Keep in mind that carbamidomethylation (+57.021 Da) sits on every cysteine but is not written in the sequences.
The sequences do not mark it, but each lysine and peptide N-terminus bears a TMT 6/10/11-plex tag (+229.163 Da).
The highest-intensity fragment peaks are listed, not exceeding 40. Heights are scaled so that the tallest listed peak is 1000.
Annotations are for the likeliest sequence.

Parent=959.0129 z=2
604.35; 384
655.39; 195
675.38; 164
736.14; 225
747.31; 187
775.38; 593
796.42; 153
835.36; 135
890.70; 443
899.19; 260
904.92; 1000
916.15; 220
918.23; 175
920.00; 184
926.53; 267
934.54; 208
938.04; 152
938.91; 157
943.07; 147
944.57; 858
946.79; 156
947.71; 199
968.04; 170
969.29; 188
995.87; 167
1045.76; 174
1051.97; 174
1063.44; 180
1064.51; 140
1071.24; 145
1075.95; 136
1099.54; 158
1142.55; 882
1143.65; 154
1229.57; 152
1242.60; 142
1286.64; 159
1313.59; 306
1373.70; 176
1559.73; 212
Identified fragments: y3 604.35 | y4 675.38 | y5 835.36 | y8 1142.55 | y9 1229.57 | y10 1286.64 | y11 1373.70 | y12 1559.73 | b5 775.38 | b9 1242.60 | b10 1313.59 | a5 747.31 | y8 iso1 1143.65
Putative peptide: QWSGSPPICAPMK, probability 0.99
Elemental formula: C80[13C]8H139N19[15N]2O22S2
Precursor mass error: +3.0 ppm
Matched intensity: 35%
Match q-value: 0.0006
Organism: Homo sapiens
Order not fixed by the main ion series: P6-I8, P11-K13

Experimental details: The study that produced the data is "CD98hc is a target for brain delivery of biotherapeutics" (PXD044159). The sample was prepared from Homo sapiens. The protease used was trypsin. MS2 spectra: CID, acquired on Orbitrap Fusion. Low-resolution MS/MS; allow 0.5 m/z on fragment masses.